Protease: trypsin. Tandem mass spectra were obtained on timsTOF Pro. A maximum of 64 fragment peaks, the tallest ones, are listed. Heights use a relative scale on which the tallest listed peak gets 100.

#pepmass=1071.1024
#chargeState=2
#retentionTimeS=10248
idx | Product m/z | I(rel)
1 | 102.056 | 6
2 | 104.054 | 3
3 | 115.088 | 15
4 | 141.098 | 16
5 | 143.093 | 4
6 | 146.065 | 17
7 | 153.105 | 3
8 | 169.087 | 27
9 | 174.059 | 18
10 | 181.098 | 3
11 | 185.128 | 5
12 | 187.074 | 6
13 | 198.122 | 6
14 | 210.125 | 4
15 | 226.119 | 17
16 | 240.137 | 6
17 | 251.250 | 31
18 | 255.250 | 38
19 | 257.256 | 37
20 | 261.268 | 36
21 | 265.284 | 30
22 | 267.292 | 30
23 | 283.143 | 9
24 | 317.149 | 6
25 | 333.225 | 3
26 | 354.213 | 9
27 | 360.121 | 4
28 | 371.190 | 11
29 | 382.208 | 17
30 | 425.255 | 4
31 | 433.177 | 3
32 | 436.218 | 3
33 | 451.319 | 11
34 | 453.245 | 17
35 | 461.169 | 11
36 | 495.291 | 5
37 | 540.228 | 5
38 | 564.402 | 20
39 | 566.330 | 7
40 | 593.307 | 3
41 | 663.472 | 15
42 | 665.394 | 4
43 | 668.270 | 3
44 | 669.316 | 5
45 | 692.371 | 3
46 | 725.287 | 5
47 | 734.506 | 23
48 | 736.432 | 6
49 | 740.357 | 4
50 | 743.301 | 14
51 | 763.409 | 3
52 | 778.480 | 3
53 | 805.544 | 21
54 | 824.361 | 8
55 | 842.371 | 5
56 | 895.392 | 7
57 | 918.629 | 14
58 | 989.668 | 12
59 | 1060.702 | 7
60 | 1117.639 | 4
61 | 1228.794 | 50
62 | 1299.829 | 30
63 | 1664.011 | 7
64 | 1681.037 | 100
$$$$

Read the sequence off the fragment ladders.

A precursor at m/z 1071.1024 with charge 2+ means a neutral mass of 2140.190 Da.

y ladder as read from the C-terminus, with water plus a proton (19.018) as the base:
y1 451.319: +432.301 = K(+304.21)
y2 564.402: +113.083 = L/I
y3 663.472: +99.070 = V
y4 734.506: +71.034 = A
y5 805.544: +71.038 = A
y6 918.629: +113.085 = L/I
y7 989.668: +71.039 = A
y8 1060.702: +71.034 = A
y10 1228.794: +168.092 = a gap (could be A + P, in either order)
y11 1299.829: +71.035 = A
y? 1681.037: +381.208 = an unread stretch
The last y ion falls 460.16 short of MH+, which corresponds to an unread stretch

b series (read from the N-terminus; start 1.007, a proton):
b1 174.059: +173.052 = M with the terminal +42.01
b? 360.121: +186.062 = a gap (could be W, or A + D, or E + G, in either order)
b? 461.169: +101.048 = T
b? 743.301: +282.132 = an unread stretch
b? 842.371: +99.070 = V

Partial sequence: [Acetyl]-M[186.062 Da]T[282.132 Da]VA[168.092 Da]AALAAVLK[TMTpro]. Leu and Ile weigh the same, so both are written L.

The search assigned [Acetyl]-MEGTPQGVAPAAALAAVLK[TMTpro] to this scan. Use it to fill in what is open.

186.062: EG, 186.064 by calculation
282.132: PQG, 282.133 by calculation
168.092: PA, 168.090 by calculation
Whole peptide: calculated 2140.189 Da, measured 2140.190.

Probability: 0.99
Fragment ions:
451.319 → y1
564.402 → y2
663.472 → y3
734.506 → y4
805.544 → y5
918.629 → y6
989.668 → y7
1060.702 → y8
1228.794 → y10
1299.829 → y11
1681.037 → y15
174.059 → b1
360.121 → b3
461.169 → b4
743.301 → b7
842.371 → b8
1664.011 → y15-NH3
668.270 → b6-H2O
725.287 → b7-H2O
824.361 → b8-H2O
895.392 → b9-H2O
146.065 → a1
433.177 → a4
185.128 → internal AL
198.122 → internal PQ-CO
226.119 → internal PQ
382.208 → internal PQGV
453.245 → internal PQGVA
495.291 → internal PAAALA
102.056 → immonium E
104.054 → immonium M